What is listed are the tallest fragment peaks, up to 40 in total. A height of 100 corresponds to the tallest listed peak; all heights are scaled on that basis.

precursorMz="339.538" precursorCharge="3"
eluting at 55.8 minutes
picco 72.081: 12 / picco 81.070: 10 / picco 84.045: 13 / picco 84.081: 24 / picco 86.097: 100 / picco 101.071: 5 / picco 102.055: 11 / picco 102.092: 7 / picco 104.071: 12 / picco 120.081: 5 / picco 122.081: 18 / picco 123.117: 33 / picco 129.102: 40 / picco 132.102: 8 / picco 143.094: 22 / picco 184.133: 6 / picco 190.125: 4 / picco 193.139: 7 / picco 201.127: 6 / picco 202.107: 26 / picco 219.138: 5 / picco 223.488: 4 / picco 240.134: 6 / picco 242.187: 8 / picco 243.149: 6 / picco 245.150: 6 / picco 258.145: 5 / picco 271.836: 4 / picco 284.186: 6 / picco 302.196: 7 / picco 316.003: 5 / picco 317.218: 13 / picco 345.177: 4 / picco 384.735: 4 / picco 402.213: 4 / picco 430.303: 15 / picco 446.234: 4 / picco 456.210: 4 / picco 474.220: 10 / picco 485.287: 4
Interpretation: KESELLKGL
P(correct): 99%
Theoretical neutral mass: 1015.5914 Da | Share of listed intensity explained: 43% | Bonds covered: 6 of 8 | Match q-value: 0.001 | Source protein: E3 ubiquitin-protein ligase BRE1B (RNF40, O75150) | Residues: 647-655 | Species: Homo sapiens | Neutral mass: 1015.592 Da | Order not shown by the fragments: K1-E2, K7-G8
Peak assignments:
84.05	immonium E-H2O
84.08	immonium K-NH3
86.10	immonium L/I
102.06	immonium E
132.10	y(1)
240.13	b(2)-H2O
258.15	b(2)
317.22	y(3)
345.18	b(3)
430.30	y(4)
456.21	b(4)-H2O
474.22	b(4)

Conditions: The sample material stems from Homo sapiens. Recorded for this sample: strain: HMy2.C1R transfected with HLA-B*40:02; material: B lymphoblastoid cells; extract: HLA class I-bound peptides (W6/32 immunoaffinity, acid elution). No protease was added before measurement. Data were collected with HCD fragmentation on Q Exactive.